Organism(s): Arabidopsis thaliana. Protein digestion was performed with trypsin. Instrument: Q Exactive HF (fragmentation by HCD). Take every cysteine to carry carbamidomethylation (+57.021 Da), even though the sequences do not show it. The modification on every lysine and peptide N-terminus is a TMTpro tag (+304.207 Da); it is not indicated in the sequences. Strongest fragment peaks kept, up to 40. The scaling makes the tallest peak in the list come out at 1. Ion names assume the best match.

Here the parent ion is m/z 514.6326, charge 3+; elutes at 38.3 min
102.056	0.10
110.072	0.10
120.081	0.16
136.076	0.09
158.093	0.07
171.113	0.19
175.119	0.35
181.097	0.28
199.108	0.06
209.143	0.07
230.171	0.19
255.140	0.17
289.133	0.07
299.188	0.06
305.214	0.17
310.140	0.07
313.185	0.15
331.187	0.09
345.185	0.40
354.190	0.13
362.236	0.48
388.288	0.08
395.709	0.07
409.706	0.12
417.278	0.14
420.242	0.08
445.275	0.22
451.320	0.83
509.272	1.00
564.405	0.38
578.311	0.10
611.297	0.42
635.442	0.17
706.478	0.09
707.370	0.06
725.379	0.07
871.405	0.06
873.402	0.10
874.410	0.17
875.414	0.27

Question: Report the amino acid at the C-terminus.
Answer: Lysine, symbol K.

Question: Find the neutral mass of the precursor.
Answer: 1540.876 Da, where the mass equals 3 times (m/z − 1.00728).

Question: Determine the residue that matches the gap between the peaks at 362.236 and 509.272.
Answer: The residue mass of methionine (M) with oxidation is 147.035, which matches the gap of 147.036.

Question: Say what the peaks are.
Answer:
  509.272 b2+
  451.320 y1+
  362.236 b1+
  564.405 y2+
  445.275 b2-CH4SO+
  635.442 y3+
  305.214 intact tag
  102.056 imm(E)
  706.478 y4+
  707.370 b4+

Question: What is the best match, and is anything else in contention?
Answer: GM(+15.99)PTEAALK
Conf.: very strong

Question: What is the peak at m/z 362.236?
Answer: m/z 362.236 is b1+: the first residue (G), charge 1+.